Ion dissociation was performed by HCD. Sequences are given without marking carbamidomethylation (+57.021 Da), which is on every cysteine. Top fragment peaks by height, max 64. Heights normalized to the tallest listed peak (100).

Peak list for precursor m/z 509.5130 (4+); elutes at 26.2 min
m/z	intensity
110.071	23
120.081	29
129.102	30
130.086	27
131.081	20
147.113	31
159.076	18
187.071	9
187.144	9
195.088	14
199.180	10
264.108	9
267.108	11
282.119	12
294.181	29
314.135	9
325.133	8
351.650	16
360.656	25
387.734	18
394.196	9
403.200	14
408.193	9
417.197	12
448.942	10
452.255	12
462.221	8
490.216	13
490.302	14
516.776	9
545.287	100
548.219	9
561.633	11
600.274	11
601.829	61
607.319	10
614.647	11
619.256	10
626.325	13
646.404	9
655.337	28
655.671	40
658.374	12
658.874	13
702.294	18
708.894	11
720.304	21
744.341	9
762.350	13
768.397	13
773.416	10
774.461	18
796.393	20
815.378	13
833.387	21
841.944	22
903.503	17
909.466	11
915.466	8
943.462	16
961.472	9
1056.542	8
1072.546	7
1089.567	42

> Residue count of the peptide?
The peptide is 18 residues long.

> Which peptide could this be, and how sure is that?
1. ASGHHETLIGEEQRPVFK [99%]

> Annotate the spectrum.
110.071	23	imm H
120.081	29	imm F
129.102	30	y1-H2O
130.086	27	y1-NH3
131.081	20	a2
147.113	31	y1
159.076	18	b2
187.071	9	internal GE
187.144	9	unknown
195.088	14	internal GH
199.180	10	unknown
264.108	9	internal SGH-H2O
267.108	11	internal HE
282.119	12	internal SGH
294.181	29	y2
314.135	9	unknown
325.133	8	unknown
351.650	16	b7-H2O²⁺
360.656	25	b7²⁺
387.734	18	y6²⁺
394.196	9	unknown
403.200	14	unknown
408.193	9	b8-H2O²⁺
417.197	12	b8²⁺
448.942	10	unknown
452.255	12	y7²⁺
462.221	8	a5
490.216	13	b5
490.302	14	y4
516.776	9	y8²⁺
545.287	100	y9²⁺
548.219	9	unknown
561.633	11	y14³⁺
600.274	11	unknown
601.829	61	y10²⁺
607.319	10	y15³⁺
614.647	11	unknown
619.256	10	b6
626.325	13	y16³⁺
646.404	9	y5
655.337	28	y17³⁺
655.671	40	y17³⁺ iso1
658.374	12	y11²⁺
658.874	13	y11²⁺ iso1
702.294	18	b7-H2O
708.894	11	y12²⁺
720.304	21	b7
744.341	9	unknown
762.350	13	unknown
768.397	13	unknown
773.416	10	y13²⁺
774.461	18	y6
796.393	20	unknown
815.378	13	b8-H2O
833.387	21	b8
841.944	22	y14²⁺
903.503	17	y7
909.466	11	unknown
915.466	8	unknown
943.462	16	unknown
961.472	9	unknown
1056.542	8	unknown
1072.546	7	y9-NH3
1089.567	42	y9

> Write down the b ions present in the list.
b2, b5, b6, b7 and b8.

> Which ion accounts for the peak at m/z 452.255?
The ion observed at m/z 452.255 is y7²⁺. It represents the last 7 residues (EQRPVFK), charge 2+.